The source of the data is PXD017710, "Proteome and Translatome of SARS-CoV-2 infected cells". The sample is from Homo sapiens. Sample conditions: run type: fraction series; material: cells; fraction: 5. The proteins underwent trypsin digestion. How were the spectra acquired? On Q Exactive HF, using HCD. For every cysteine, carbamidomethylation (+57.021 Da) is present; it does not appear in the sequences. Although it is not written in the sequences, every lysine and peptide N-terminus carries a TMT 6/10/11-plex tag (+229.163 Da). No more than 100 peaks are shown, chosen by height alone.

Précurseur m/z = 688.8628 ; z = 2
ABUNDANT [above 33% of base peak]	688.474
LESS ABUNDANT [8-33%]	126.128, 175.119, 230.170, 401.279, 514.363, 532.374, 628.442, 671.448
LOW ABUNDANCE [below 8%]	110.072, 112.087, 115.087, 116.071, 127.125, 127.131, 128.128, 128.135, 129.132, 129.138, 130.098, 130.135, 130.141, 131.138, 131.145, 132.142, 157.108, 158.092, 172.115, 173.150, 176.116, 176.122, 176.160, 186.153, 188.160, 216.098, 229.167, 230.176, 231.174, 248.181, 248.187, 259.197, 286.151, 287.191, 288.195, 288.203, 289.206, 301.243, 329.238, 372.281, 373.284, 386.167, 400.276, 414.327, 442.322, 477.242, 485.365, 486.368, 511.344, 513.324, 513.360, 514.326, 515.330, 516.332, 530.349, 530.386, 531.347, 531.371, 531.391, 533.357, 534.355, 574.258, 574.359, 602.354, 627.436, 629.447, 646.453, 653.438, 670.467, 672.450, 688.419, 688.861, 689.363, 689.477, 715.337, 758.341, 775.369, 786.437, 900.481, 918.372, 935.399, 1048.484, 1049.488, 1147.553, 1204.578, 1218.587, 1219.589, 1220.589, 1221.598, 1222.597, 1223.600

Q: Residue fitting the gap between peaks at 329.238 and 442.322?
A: Delta = 113.084; match: leucine or isoleucine (L/I) (residue mass 113.084).

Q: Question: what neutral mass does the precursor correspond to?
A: Multiplying (m/z − 1.00728) by 2 gives a neutral mass of 1375.711 Da.

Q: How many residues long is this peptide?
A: 10 residues in total.

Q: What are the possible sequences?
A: VLCPSNSSQR (confidence 99%)

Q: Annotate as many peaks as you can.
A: {"126.128": "reporter", "175.119": "y1+", "230.170": "intact tag", "127.131": "reporter", "129.132": "reporter", "128.135": "reporter", "131.145": "reporter", "129.138": "reporter", "130.135": "reporter", "131.138": "reporter", "127.125": "reporter", "128.128": "reporter", "329.238": "b1+", "130.141": "reporter", "602.354": "b3+", "1048.484": "y9+", "301.243": "a1+", "176.122": "y1+ isotope", "688.861": "p++", "775.369": "y7+", "442.322": "b2+", "158.092": "y1-NH3+", "231.174": "intact tag isotope", "935.399": "y8+", "758.341": "y7-NH3+", "574.359": "a3+", "112.087": "imm(R-NH3)", "689.363": "p++ isotope", "900.481": "b6+", "477.242": "y4+", "786.437": "b5+", "1049.488": "y9+ isotope", "157.108": "y1-H2O+", "132.142": "reporter isotope", "286.151": "y2-NH3+", "574.258": "y5-NH3+", "386.167": "int. PSNS", "414.327": "a2+", "918.372": "y8-NH3+"}

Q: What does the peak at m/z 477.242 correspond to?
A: m/z 477.242 corresponds to y4+, i.e. the last 4 residues (SSQR), charge 1+.

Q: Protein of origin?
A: Aurora kinase A (AURKA, O14965), residues 47 to 56.

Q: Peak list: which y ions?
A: y1, y4, y7, y8 and y9.

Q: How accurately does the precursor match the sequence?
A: Error +2.1 ppm vs. calculated m/z 688.8613.